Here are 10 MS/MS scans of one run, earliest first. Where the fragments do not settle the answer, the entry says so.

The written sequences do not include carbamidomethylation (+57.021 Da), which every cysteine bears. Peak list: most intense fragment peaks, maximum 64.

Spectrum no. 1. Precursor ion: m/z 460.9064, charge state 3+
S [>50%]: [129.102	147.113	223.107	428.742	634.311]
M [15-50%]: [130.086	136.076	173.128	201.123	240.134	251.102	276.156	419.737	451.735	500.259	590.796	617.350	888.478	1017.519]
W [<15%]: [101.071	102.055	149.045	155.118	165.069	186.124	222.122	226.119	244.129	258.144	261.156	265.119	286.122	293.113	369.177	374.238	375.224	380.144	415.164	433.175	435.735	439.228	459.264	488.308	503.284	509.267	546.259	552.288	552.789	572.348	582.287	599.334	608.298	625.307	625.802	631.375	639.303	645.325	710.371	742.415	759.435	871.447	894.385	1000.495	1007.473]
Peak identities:
* 147.113 = y1 +K
* 261.156 = y2 +N
* 374.238 = y3 +L
* 503.284 = y4 +E
* 631.375 = y5 +K
* 759.435 = y6 +Q
* 888.478 = y7 +E
* 1017.519 = y8 +E
* 509.267 = y8++
* 590.796 = y9++ +Y
* 634.311 = y10++ +S
* 201.123 = b2 +LS
* 1007.473 = b8
* 129.102 = y1-H2O
* 130.086 = y1-NH3
* 244.129 = y2-NH3
* 742.415 = y6-NH3
* 871.447 = y7-NH3
* 435.735 = y7-H2O++
* 1000.495 = y8-NH3
* 500.259 = y8-H2O++
* 582.287 = y9-NH3++
* 625.307 = y10-H2O++
* 625.802 = y10-NH3++
* 173.128 = a2
* 223.107 = internal SY-CO
* 240.134 = internal KE-H2O
* 251.102 = internal SY
* 258.144 = internal KE
* 265.119 = internal YE-CO
* 293.113 = internal YE
* 380.144 = internal SYE
* 101.071 = imm. Q
* 102.055 = imm. E
* 136.076 = imm. Y
Proposed peptides:
1. LSYEEQKELNK (confidence 99%)

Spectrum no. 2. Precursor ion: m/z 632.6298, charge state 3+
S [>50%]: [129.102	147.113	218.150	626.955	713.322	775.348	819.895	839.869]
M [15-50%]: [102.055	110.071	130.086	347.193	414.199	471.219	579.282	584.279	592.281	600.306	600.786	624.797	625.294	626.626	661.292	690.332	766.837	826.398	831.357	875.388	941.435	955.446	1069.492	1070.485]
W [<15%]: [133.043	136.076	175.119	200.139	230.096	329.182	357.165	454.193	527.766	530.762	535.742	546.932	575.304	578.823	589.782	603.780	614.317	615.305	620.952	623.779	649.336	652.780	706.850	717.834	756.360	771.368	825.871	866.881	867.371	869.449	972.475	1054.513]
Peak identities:
* 147.113 = y1 +K
* 218.150 = y2 +A
* 347.193 = y3 +E
* 575.304 = y5 +LD
* 690.332 = y6 +D
* 414.199 = y7++ +H
* 941.435 = y8 +N
* 471.219 = y8++
* 1070.485 = y9 +E
* 535.742 = y9++
* 592.281 = y10++ +I
* 584.279 = b5
* 713.322 = b6 +E
* 357.165 = b6++
* 826.398 = b7 +I
* 955.446 = b8 +E
* 1069.492 = b9 +N
* 603.780 = b10++ +H
* 661.292 = b11++ +D
* 717.834 = b12++ +L
* 775.348 = b13++ +D
* 839.869 = b14++ +E
* 875.388 = b15++ +A
* 129.102 = y1-H2O
* 130.086 = y1-NH3
* 200.139 = y2-H2O
* 329.182 = y3-H2O
* 652.780 = b11-NH3++
* 766.837 = b13-NH3++
* 831.357 = b14-NH3++
* 866.881 = b15-NH3++
* 626.626 = p-H2O+++
* 626.955 = p-NH3+++
* 102.055 = imm. E
* 110.071 = imm. H
Proposed peptides:
1. NRSPEEIENHDLDEAK (confidence 99%)

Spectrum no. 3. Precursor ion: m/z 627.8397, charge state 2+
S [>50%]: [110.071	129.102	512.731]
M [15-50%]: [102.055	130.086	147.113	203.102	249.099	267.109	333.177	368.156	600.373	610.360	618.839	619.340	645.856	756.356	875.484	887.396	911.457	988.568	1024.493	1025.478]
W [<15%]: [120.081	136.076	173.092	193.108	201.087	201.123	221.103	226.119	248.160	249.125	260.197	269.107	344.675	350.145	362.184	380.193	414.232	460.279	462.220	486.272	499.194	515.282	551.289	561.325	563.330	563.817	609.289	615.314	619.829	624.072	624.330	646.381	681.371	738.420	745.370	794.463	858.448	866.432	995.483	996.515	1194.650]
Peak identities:
* 147.113 = y1 +K
* 260.197 = y2 +I
* 460.279 = y4 +AE
* 875.484 = y8
* 988.568 = y9 +L
* 267.109 = b2 +EH
* 380.193 = b3 +L
* 866.432 = b8
* 995.483 = b9 +E
* 129.102 = y1-H2O
* 130.086 = y1-NH3
* 486.272 = y9-NH3++
* 249.099 = b2-H2O
* 362.184 = b3-H2O
* 102.055 = a1
* 618.839 = p-H2O++
* 110.071 = imm. H
* 619.340 = p-H2O++ isotope
Proposed peptides:
1. EHLSNTLAEIK (confidence 99%)
Probably co-isolated: TEHMFFEGEK, charge 2, m/z 627.78; its peaks: y3 333.177, b3 368.156, y4 462.220, b4 499.194, y5 609.289, y6 756.356, y7 887.396

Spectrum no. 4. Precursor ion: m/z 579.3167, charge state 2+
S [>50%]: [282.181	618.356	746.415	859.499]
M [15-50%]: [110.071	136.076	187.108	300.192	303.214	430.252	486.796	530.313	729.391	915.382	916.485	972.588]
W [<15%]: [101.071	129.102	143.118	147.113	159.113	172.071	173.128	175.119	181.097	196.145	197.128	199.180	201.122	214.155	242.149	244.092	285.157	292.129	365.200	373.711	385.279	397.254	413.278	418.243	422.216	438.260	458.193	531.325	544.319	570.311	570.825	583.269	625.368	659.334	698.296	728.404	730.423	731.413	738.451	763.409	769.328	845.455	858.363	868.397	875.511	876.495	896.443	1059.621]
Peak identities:
* 175.119 = y1 +R
* 544.319 = y4 +QQL
* 730.423 = y6 +SV
* 845.455 = y7 +D
* 916.485 = y8 +A
* 242.149 = b2 +QI
* 101.071 = a1
* 214.155 = a2
* 570.311 = p-H2O++
Proposed peptides:
1. QIADSVQQLR (confidence 90%)
Probably co-isolated: VSIIQSIDRK, charge 2, m/z 579.85; its peaks: y1 147.113, b2 187.108, b3 300.192, y2 303.214, b4 413.278, y3 418.243, y4 531.325, y5 618.356, y6 746.415, y7 859.499, y8 972.588, y9 1059.621

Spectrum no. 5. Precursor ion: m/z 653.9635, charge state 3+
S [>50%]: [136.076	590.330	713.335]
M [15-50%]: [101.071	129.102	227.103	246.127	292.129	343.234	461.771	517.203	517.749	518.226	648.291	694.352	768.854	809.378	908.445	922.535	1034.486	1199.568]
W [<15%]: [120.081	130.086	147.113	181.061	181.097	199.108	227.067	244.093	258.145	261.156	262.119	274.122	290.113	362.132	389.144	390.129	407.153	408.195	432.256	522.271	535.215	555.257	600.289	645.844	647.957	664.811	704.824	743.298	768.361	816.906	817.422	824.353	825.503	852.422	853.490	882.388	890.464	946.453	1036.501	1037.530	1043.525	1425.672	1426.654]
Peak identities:
* 147.113 = y1 +K
* 432.256 = y3 +RE
* 694.352 = y5 +FD
* 809.378 = y6 +D
* 908.445 = y7 +V
* 1036.501 = y8 +Q
* 1199.568 = y9 +Y
* 600.289 = y9++
* 664.811 = y10++ +E
* 1425.672 = y11 +P
* 713.335 = y11++
* 244.093 = b2 +QD
* 407.153 = b3 +Y
* 535.215 = b4 +Q
* 129.102 = y1-H2O
* 130.086 = y1-NH3
* 258.145 = y2-H2O
* 704.824 = y11-NH3++
* 768.361 = y12-H2O++
* 768.854 = y12-NH3++
* 227.067 = b2-NH3
* 389.144 = b3-H2O
* 390.129 = b3-NH3
* 517.203 = b4-H2O
* 743.298 = b6-H2O
* 101.071 = a1
* 647.957 = p-H2O+++
* 648.291 = p-NH3+++
* 199.108 = internal PE-CO
* 227.103 = internal PE
* 292.129 = internal YQ
* 518.226 = internal YQPE
* 120.081 = imm. F
* 136.076 = imm. Y
Proposed peptides:
1. QDYQPEYQVDFDREK (confidence 99%)

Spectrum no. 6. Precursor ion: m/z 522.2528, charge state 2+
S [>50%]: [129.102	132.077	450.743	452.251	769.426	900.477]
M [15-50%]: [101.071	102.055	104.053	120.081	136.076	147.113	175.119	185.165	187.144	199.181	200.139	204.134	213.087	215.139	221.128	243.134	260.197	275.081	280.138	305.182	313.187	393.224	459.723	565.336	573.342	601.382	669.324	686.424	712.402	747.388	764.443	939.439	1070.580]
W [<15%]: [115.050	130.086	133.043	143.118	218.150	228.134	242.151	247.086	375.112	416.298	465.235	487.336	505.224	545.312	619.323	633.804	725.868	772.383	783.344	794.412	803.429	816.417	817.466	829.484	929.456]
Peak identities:
* 147.113 = y1 +K
* 204.134 = y2 +G
* 305.182 = y3 +T
* 452.251 = y4 +F
* 565.336 = y5 +I
* 712.402 = y6 +F
* 769.426 = y7 +G
* 929.456 = y8 +C
* 465.235 = y8++
* 275.081 = b2 +NC
* 129.102 = y1-H2O
* 130.086 = y1-NH3
* 247.086 = a2
* 120.081 = imm. F
* 133.043 = imm. C(cam)
Proposed peptides:
1. NCGFIFTGK (confidence 99%)
Probably co-isolated: AAHLPEQMIQNIAK, charge 3, m/z 521.95; its peaks: y2 218.150, b3 280.138, b4 393.224, b6 619.323, y6 686.424

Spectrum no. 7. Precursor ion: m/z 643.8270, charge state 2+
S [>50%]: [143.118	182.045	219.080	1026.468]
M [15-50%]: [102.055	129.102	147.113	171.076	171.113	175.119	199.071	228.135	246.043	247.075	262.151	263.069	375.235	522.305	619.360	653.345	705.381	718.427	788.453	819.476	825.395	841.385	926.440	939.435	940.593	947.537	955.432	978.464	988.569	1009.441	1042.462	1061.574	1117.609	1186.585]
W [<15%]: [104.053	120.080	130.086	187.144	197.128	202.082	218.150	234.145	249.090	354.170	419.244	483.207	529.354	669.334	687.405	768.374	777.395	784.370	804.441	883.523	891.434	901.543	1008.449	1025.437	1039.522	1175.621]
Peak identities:
* 147.113 = y1 +K
* 234.145 = y2 +S
* 705.381 = y6
* 804.441 = y7 +V
* 1175.621 = y10 +LEE
* 354.170 = b3 +[Gln->pyro-Glu]-QLE
* 483.207 = b4 +E
* 825.395 = b7 +VKD
* 129.102 = y1-H2O
* 130.086 = y1-NH3
* 197.128 = a2
* 102.055 = imm. E
Proposed peptides:
1. [Gln->pyro-Glu]-QLEEVKDDLSK (confidence 90%)
Probably co-isolated: DM[Oxidation]SNGDMFLSR, charge 2, m/z 644.77; its peaks: y1 175.119, y2 262.151, b2 263.069, y3 375.235, y4 522.305, y5 653.345, y6 768.374, y8 939.435, y9 1026.468

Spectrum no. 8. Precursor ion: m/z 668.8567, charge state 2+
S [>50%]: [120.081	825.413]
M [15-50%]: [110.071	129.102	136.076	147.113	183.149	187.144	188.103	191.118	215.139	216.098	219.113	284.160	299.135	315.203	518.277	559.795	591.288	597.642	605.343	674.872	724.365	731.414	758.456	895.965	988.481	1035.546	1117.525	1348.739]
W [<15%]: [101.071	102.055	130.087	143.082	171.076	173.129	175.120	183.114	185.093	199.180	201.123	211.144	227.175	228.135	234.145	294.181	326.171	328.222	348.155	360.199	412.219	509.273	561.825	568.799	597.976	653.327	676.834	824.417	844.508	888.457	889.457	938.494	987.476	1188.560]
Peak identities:
* 147.113 = y1 +K
* 234.145 = y2 +S
* 653.327 = y6
* 724.365 = y7 +A
* 825.413 = y8 +T
* 938.494 = y9 +L
* 1035.546 = y10 +P
* 518.277 = y10++
* 568.799 = y11++ +T
* 201.123 = b2 +LS
* 129.102 = y1-H2O
* 130.087 = y1-NH3
* 509.273 = y10-H2O++
* 559.795 = y11-H2O++
* 183.114 = b2-H2O
* 284.160 = b3-H2O
* 173.129 = a2
* 120.081 = imm. F
Proposed peptides:
1. LSTPLTAAFNSSK (confidence 99%)

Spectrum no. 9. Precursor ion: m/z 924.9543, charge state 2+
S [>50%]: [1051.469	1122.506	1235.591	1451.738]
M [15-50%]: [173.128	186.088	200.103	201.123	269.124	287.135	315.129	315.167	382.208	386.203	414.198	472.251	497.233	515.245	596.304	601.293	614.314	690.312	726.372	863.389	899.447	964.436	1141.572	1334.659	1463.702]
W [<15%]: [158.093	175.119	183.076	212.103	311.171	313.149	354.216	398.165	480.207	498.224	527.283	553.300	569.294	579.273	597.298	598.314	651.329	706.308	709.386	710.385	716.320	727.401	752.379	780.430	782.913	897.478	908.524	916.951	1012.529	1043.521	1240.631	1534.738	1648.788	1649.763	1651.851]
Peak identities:
* 175.119 = y1 +R
* 472.251 = y4 +PAE
* 601.293 = y5 +E
* 716.320 = y6 +D
* 863.389 = y7 +F
* 964.436 = y8 +T
* 1051.469 = y9 +S
* 1122.506 = y10 +A
* 1235.591 = y11 +I
* 1334.659 = y12 +V
* 1463.702 = y13 +E
* 1534.738 = y14 +A
* 1648.788 = y15 +N
* 201.123 = b2 +TV
* 315.167 = b3 +N
* 386.203 = b4 +A
* 515.245 = b5 +E
* 614.314 = b6 +V
* 727.401 = b7 +I
* 158.093 = y1-NH3
* 287.135 = y2-NH3
* 497.233 = b5-H2O
* 498.224 = b5-NH3
* 596.304 = b6-H2O
* 709.386 = b7-H2O
* 780.430 = b8-H2O
* 173.128 = a2
* 186.088 = internal NA
* 315.129 = internal NAE
* 414.198 = internal VNAE
Proposed peptides:
1. TVNAEVIASTFDEPAER (confidence 99%)

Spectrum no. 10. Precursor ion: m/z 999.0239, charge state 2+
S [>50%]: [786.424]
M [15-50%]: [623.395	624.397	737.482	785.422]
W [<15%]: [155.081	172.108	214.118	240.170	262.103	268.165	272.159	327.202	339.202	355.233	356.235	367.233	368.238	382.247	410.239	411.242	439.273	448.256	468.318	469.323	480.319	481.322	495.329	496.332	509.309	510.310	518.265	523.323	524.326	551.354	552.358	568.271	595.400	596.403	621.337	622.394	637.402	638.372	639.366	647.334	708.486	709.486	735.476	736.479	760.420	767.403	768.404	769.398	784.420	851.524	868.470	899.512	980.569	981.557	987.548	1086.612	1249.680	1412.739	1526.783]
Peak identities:
* 647.334 = y7
* 760.420 = y8 +I
* 987.548 = y10 +NI
* 1086.612 = y11 +V
* 1249.680 = y12 +Y
* 1412.739 = y13 +Y
* 1526.783 = y14 +N
* 272.159 = b3 +TGI
* 568.271 = b6-NH3
Proposed peptides:
1. TGIAQNYYVNIIGGSEVAK (confidence 45%)
2. TGIAQNYYVNLIGGSEVAK (confidence 45%)
I/L variants: identical fragment masses.

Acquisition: The protease here was trypsin. Fragmentation by HCD; spectra measured on Orbitrap Exploris 480.